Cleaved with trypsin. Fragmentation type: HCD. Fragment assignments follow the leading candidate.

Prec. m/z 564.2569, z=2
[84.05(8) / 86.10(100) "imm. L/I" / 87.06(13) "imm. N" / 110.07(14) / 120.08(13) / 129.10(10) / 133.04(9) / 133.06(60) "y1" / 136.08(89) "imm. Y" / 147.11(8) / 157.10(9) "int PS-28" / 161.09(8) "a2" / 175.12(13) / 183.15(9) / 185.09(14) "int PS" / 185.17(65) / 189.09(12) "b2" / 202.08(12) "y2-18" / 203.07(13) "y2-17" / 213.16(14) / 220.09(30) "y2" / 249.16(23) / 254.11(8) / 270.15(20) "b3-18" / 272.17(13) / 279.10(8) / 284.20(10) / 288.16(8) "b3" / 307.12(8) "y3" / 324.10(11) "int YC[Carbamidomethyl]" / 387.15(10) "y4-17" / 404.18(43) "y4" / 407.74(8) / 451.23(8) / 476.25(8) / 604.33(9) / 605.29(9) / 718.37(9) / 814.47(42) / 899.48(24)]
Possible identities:
1) TSVYC[Carbamidomethyl]LPSSN | 0.99
Mods: carbamidomethylation on C5 | Mass error: +2.5 ppm | Share of listed intensity explained: 57% | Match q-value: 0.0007 | Measured neutral mass: 1126.499 Da | Termini: one end was not made by the enzyme